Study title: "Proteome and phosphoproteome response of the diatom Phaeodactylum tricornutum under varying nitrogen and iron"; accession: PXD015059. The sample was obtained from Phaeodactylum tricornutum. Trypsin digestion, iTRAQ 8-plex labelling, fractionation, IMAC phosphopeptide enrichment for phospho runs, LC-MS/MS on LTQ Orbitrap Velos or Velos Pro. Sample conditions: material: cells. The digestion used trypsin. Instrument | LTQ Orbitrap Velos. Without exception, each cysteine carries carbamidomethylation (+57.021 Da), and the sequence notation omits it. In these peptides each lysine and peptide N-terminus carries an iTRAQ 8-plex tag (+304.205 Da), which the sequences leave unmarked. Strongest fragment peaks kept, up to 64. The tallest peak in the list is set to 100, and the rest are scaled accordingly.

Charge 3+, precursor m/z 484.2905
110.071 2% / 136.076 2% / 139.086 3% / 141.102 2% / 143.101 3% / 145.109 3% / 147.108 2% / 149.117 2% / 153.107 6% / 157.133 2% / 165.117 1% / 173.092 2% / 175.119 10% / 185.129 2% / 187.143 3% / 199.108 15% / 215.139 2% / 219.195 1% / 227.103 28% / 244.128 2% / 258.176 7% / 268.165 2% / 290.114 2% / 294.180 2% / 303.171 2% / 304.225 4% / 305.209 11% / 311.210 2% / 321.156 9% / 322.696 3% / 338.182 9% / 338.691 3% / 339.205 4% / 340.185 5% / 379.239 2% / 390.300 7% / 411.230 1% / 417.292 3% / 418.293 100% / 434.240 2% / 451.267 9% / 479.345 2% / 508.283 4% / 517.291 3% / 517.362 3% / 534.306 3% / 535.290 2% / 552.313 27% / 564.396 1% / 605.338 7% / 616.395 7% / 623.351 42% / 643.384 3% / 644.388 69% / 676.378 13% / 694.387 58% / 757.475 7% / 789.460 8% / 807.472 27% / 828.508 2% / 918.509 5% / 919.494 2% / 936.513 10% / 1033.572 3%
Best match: LPEIAATIYR [very high, 99%]
Mods: only the fixed ones
Elemental formula: C60[13C]7H111N16[15N]O18
Theoretical neutral mass: 1449.8498 Da
Error: -0.1 ppm
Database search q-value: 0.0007
Protein's organism: Phaeodactylum tricornutum
Observed mass: 1449.850 Da
Residues whose order the peaks leave open: none
Annotated peaks: y1 (175.119), y2 (338.182), y3 (451.267), y4 (552.313), y5 (623.351), y6 (694.387), y7 (807.472), y8 (936.513), y9 (1033.572), y9²⁺ (517.291), b1 (418.293), b3 (644.388), b4 (757.475), b5 (828.508), y2-NH3 (321.156), y3-NH3 (434.240), y4-H2O (534.306), y4-NH3 (535.290), y5-H2O (605.338), y5-H2O²⁺ (303.171), y6-H2O (676.378), y6-H2O²⁺ (338.691), y7-H2O (789.460), y8-H2O (918.509), y8-NH3 (919.494), y9-H2O²⁺ (508.283), a1 (390.300), a3 (616.395), internal IA-CO (157.133), internal AT (173.092), internal IA (185.129), internal TI-CO (187.143), internal PE-CO (199.108), internal TI (215.139), internal PE (227.103), internal AAT (244.128), internal PEI (340.185), immonium Y (136.076)